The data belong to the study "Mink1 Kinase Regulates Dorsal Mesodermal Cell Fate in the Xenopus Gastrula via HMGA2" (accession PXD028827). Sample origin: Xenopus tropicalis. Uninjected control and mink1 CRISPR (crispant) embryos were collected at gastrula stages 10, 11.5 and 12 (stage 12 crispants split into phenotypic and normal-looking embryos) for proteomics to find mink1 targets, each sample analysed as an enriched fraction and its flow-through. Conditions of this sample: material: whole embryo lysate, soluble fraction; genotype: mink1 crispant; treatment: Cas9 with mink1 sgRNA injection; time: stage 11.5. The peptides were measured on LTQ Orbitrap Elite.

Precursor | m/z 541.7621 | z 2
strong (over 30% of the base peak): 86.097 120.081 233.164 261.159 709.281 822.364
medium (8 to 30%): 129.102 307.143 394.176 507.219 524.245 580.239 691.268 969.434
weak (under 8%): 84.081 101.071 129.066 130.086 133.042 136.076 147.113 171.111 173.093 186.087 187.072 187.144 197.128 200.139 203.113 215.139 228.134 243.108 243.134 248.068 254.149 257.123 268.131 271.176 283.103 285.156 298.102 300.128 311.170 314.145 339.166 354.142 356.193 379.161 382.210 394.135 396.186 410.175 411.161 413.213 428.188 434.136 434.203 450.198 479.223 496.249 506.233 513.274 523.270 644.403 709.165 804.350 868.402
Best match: IFIEGESC[+57.0215]K (99%)
Chemical formula: C47H75N11O16S
Calculated mass: 1081.5114 Da
Error: -1.6 ppm
Share of listed intensity explained: 75%
Bonds covered: 7 of 8
Protein match: Guanidinoacetate N-methyltransferase (gamt, Q6PBF6)
Species: Xenopus tropicalis
Neutral mass: 1081.510 Da
Residues the ladder does not order: G5-E6
Peak labels: immonium K-NH3 (84.081) | immonium L/I (86.097) | immonium F (120.081) | y1-H2O (129.102) | y1-NH3 (130.086) | immonium C(cam) (133.042) | y1 (147.113) | int(EG) (187.072) | int(IE-CO) (215.139) | a2 (233.164) | int(IE) (243.134) | int(SC[+57.0215]) (248.068) | b2 (261.159) | y2 (307.143) | y3 (394.176) | int(GESC[+57.0215]) (434.136) | y5 (580.239) | y6-H2O (691.268) | y6 (709.281) | y7-H2O (804.350) | y7 (822.364) | y8 (969.434)